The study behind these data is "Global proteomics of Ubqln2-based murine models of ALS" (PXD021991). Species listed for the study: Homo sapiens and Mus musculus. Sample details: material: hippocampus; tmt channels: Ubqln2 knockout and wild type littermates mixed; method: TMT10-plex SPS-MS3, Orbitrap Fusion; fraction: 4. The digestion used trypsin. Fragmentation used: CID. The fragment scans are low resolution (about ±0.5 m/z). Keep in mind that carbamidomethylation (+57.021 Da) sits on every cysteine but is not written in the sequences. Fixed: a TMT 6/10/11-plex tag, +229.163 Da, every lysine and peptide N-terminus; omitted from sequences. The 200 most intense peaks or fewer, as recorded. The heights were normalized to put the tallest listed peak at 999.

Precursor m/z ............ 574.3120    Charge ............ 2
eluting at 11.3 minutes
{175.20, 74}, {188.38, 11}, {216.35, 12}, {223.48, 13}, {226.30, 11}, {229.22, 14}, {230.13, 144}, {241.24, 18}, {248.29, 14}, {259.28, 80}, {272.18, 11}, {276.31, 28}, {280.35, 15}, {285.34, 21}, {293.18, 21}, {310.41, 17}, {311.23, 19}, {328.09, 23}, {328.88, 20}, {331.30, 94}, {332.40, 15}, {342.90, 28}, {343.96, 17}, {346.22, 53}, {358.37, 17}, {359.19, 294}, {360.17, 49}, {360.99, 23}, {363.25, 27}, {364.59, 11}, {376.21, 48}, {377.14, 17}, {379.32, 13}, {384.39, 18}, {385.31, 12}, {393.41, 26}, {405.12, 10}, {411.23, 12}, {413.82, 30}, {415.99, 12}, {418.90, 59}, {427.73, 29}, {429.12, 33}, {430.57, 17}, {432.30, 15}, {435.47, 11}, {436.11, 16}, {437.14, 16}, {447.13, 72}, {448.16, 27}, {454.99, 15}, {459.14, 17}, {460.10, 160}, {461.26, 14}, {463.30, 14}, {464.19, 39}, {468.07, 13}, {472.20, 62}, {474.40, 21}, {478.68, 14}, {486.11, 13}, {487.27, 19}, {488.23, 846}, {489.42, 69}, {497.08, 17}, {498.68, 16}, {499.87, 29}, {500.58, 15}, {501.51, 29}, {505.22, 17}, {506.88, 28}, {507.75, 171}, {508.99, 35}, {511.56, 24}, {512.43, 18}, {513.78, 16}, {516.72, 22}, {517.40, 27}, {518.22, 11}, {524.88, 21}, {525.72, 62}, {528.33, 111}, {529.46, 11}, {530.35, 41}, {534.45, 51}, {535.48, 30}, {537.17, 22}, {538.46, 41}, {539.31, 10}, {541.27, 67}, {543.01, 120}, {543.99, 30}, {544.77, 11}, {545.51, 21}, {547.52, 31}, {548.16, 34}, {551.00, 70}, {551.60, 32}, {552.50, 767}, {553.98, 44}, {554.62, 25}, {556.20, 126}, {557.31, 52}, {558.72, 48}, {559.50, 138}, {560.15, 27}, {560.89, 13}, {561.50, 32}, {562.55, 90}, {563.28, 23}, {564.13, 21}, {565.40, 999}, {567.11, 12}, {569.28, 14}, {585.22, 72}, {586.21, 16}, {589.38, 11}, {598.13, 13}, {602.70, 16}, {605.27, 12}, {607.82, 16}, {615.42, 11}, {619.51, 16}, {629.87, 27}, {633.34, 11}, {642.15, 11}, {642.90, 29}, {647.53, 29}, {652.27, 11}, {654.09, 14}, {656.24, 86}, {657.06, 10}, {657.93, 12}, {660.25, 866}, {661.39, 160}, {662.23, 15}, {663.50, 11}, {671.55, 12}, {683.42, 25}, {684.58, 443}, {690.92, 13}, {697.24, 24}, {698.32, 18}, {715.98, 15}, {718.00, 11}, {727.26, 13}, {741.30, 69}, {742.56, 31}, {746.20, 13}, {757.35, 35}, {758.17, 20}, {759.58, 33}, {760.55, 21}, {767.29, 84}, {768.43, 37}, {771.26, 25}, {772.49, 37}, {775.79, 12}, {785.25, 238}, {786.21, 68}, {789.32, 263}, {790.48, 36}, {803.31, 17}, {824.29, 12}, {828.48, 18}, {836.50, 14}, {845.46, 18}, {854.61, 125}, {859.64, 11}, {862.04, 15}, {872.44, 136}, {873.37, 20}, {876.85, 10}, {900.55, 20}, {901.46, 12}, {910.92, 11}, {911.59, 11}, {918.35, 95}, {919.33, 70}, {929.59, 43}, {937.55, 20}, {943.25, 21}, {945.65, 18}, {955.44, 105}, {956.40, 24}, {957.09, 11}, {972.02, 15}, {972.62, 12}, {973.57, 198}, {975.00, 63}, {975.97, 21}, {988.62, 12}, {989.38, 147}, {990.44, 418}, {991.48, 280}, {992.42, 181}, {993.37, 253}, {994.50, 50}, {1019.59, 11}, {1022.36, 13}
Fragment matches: 175.20 y1 | 331.30 a1 | 359.19 b1 | 360.17 b1 M+1 | 363.25 y3 | 460.10 a2 | 464.19 y4 | 488.23 b2 | 489.42 b2 M+1 | 563.28 y5 | 565.40 precursor-H2O^2+ | 585.22 b3 | 586.21 b3 M+1 | 660.25 y6 | 661.39 y6 M+1 | 684.58 b4 | 767.29 b5-H2O | 768.43 b5-H2O M+1 | 785.25 b5 | 786.21 b5 M+1 | 789.32 y7 | 790.48 y7 M+1 | 872.44 b6 | 873.37 b6 M+1 | 955.44 b7-H2O | 956.40 b7-H2O M+1 | 973.57 b7
Proposed peptides:
1) EEPVTSTR [almost certain]
Modifications: only the fixed ones
Formula: C45[13C]4H83N12[15N]O18
Cleavages seen: 7 of 7
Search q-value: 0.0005
Taxon: Mus musculus